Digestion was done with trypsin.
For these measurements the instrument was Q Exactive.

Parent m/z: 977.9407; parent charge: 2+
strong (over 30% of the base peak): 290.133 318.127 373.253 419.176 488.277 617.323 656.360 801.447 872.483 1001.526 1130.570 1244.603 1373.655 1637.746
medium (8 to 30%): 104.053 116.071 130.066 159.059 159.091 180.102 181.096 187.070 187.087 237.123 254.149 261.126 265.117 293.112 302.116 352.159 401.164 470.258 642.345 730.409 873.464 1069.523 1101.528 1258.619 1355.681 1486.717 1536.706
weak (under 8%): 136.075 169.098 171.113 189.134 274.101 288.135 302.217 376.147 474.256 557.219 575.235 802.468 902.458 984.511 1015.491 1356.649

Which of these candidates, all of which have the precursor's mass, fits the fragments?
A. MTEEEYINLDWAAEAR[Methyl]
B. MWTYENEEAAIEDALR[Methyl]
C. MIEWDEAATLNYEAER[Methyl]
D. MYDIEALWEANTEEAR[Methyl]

MWTYENEEAAIEDALR[Methyl], labeled B.

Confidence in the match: fairly high
Peak assignments: 104.053 Imm-M; 136.075 Imm-Y; 159.091 Imm-W; 187.070 int. DA; 189.134 y1; 237.123 int. TY-CO; 265.117 int. TY; 288.135 int. WT; 290.133 a2; 293.112 int. YE; 302.217 y2; 318.127 b2; 373.253 y3; 401.164 b3-H2O; 419.176 b3; 488.277 y4; 617.323 y5; 730.409 y6; 801.447 y7; 872.483 y8; 984.511 y9-NH3; 1001.526 y9; 1130.570 y10; 1244.603 y11; 1373.655 y12; 1536.706 y13; 1637.746 y14